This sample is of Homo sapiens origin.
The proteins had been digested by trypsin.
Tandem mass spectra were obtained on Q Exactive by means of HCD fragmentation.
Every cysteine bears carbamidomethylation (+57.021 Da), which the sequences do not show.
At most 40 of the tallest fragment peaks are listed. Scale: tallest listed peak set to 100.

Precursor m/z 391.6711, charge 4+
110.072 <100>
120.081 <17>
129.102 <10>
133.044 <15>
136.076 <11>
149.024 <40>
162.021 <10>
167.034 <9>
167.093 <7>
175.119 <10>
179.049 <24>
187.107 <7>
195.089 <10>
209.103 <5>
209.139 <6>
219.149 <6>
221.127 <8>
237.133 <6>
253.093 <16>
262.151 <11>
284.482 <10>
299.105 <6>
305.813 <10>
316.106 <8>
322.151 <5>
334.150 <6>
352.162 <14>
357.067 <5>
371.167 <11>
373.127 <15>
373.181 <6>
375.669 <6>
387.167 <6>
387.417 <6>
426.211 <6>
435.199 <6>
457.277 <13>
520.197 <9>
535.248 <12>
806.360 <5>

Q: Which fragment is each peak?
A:
179.049 y1 +C
316.106 y2 +H
373.127 y3 +G
520.197 y4 +F
253.093 b2 +HD
352.162 b3 +V
806.360 b7
334.150 b3-H2O
435.199 b4-CH4SO
375.669 precursor-CH4SO^4+
387.167 precursor-H2O^4+
387.417 precursor-NH3^4+
167.093 int(GH-CO)
195.089 int(GH)
209.103 int(AH)
209.139 int(HV-CO)
237.133 int(HV)
110.072 imm. H
120.081 imm. F
133.044 imm. C(cam)

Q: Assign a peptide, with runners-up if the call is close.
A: HDVM[+15.9949]AHVHTFGHC, probability 0.90 / HDVMAH[+15.9949]VHTFGHC, probability 0.05

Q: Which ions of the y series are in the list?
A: y1, y2, y3 and y4.

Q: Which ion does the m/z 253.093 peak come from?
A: The ion b2 gives the peak at m/z 253.093; it corresponds to the first 2 residues (HD), charge 1+.

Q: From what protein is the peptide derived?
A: Adenylosuccinate lyase (ADSL, P30566), residues 86 to 98.

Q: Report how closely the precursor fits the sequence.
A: Expected m/z 391.6700; deviation +2.9 ppm.